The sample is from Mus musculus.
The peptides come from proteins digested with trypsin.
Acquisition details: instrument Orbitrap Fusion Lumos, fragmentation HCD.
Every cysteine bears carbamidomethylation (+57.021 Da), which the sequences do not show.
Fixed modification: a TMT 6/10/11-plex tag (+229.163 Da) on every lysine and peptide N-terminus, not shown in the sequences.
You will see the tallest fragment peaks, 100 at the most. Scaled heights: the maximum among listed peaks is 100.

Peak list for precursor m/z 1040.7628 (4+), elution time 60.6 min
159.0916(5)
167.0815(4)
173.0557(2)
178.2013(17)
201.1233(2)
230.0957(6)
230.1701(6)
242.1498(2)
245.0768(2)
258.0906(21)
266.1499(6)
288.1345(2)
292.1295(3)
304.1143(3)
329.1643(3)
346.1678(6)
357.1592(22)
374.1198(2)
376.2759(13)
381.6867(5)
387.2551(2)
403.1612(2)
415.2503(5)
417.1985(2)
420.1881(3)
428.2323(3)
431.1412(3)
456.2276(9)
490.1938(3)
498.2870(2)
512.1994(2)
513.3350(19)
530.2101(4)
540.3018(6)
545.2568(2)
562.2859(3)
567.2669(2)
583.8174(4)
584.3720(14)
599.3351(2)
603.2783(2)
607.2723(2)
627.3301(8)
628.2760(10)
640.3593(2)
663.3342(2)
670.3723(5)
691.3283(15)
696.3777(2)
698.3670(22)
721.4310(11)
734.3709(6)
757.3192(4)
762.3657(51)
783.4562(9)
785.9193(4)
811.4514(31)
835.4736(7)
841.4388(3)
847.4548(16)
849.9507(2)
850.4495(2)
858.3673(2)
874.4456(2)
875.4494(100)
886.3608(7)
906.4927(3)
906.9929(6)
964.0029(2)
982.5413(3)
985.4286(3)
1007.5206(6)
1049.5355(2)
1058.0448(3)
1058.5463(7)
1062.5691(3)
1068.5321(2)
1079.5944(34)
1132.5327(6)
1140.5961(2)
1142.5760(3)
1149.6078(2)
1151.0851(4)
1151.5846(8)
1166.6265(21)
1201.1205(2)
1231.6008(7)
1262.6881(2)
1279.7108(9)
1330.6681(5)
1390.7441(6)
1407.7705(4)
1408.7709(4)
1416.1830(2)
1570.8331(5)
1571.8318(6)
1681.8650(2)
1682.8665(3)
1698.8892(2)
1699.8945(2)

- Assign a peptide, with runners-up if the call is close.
  GQM(+15.99)EAIPCVVGDEEVWTSDIQYQLSPFNHAHK
How sure: 99%

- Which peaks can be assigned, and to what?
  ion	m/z
y1	376.2759
y2	513.3350
y3	584.3720
y4	721.4310
y5	835.4736
y6	982.5413
y7	1079.5944
y7^2	540.3018
y8	1166.6265
y8^2	583.8174
y9	1279.7108
y9^2	640.3593
y10	1407.7705
y11	1570.8331
y11^2	785.9193
y12	1698.8892
y12^2	849.9507
y13^2	906.4927
y14^2	964.0029
y15^2	1007.5206
y16^2	1058.0448
y17^2	1151.0851
b2	415.2503
b3	562.2859
b4	691.3283
b5	762.3657
b6	875.4494
b8	1132.5327
b9	1231.6008
b10	1330.6681
y7-NH3	1062.5691
y8-NH3	1149.6078
y9-NH3	1262.6881
y10-NH3	1390.7441
y12-NH3	1681.8650
y12-NH3^2	841.4388
y16-NH3^2	1049.5355
y17-NH3^2	1142.5760
b3-CH4SO	498.2870
b3-NH3	545.2568
b4-CH4SO	627.3301
b5-CH4SO	698.3670
b6-CH4SO	811.4514
b8-CH4SO	1068.5321
a2	387.2551
a4	663.3342
a5	734.3709
a6	847.4548
GD internal	173.0557
LS internal	201.1233
PC-CO internal	230.0957
IQ internal	242.1498
DE internal	245.0768
PC internal	258.0906
WT internal	288.1345
QY internal	292.1295
TSD internal	304.1143
PCV internal	357.1592
DEE internal	374.1198
TSDI internal	417.1985
QYQ internal	420.1881
GDEE internal	431.1412
PCVV internal	456.2276
WTSD internal	490.1938
PFNHA internal	567.2669
PCVVGD internal	628.2760
Imm-W	159.0916
whole tag	230.1701
y12^2+i	850.4495
y13^2+i	906.9929
y16^2+i	1058.5463
y17^2+i	1151.5846
y10+i	1408.7709
y11+i	1571.8318
y12-NH3+i	1682.8665
y12+i	1699.8945